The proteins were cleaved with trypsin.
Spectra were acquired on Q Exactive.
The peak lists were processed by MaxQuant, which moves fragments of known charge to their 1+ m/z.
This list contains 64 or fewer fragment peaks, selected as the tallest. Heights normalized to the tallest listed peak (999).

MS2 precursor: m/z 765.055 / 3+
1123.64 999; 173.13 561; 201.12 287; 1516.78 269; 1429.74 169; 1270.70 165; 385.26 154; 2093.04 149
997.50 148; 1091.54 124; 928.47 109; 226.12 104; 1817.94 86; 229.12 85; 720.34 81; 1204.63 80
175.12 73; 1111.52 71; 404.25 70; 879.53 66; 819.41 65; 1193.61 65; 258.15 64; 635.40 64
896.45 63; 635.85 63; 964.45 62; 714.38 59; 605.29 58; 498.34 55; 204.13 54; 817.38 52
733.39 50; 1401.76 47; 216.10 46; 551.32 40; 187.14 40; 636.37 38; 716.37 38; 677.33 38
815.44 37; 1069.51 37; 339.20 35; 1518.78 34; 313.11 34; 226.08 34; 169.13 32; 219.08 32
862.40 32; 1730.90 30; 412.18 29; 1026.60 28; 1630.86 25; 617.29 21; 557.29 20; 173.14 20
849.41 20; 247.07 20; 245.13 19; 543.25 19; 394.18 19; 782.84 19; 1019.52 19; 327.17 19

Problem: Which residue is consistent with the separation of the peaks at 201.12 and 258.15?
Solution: Observed 57.03, residue mass 57.02, matched to glycine (G).

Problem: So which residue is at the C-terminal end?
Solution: R = arginine.

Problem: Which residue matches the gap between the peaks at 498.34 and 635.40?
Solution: The match is histidine (H): gap 137.06, residue mass 137.06.

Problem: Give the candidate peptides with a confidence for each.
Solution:
  SIGSMSTLDMFPFLMHLPIR - 0.99

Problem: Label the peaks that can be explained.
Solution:
* 173.13 = a2
* 175.12 = y1
* 201.12 = b2
* 219.08 = int SM
* 229.12 = int LD
* 245.13 = int FP
* 247.07 = int DM
* 258.15 = b3
* 327.17 = b4-H2O
* 385.26 = y3
* 498.34 = y4
* 635.40 = y5
* 635.85 = y10++
* 815.44 = y13++
* 879.53 = y7
* 1026.60 = y8
* 1123.64 = y9
* 1270.70 = y10
* 1401.76 = y11
* 1516.78 = y12
* 1730.90 = y14
* 1817.94 = y15
* 2093.04 = y18

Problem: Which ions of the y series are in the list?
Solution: y1, y3, y4, y5, y7, y8, y9, y10, y11, y12, y13, y14, y15 and y18.

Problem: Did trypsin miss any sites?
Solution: Missed cleavages: none.